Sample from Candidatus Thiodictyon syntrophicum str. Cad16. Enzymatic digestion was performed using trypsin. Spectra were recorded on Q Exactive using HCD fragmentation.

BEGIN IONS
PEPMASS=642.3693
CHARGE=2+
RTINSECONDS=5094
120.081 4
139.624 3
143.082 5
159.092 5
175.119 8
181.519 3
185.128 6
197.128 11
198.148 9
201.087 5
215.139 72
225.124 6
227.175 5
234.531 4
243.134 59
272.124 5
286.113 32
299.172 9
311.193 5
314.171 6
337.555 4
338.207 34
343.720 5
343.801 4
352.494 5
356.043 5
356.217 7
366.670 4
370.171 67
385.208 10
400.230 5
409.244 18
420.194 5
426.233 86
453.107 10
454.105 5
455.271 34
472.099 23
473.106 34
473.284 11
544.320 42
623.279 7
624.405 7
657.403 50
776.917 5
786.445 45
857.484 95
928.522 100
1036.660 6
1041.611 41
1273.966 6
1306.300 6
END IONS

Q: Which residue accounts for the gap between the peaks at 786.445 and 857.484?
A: Taking the difference yields 71.039, in agreement with alanine (A), residue mass 71.037.

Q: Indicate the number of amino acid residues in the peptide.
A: A total of 12 residues.

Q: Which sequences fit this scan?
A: ELLAAELANLAR [0.99]

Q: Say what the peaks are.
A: int. AA at 143.082; y1 at 175.119; int. LA at 185.128; int. AE at 201.087; a2 at 215.139; b2-H2O at 225.124; int. LL at 227.175; b2 at 243.134; int. AAE at 272.124; int. LAN at 299.172; int. AEL at 314.171; b3-H2O at 338.207; b3 at 356.217; int. LAAE at 385.208; b4-H2O at 409.244; y4-H2O at 455.271; y4 at 473.284; y5 at 544.320; y6 at 657.403; y7 at 786.445; y8 at 857.484; y9 at 928.522; y10 at 1041.611

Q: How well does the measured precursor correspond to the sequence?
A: m/z (calc) = 642.3695; error = -0.4 ppm.

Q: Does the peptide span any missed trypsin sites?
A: There are none.

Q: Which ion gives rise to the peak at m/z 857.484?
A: That peak, m/z 857.484, is y8: the last 8 residues (AELANLAR), charge 1+.

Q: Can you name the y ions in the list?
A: y1, y4, y5, y6, y7, y8, y9 and y10.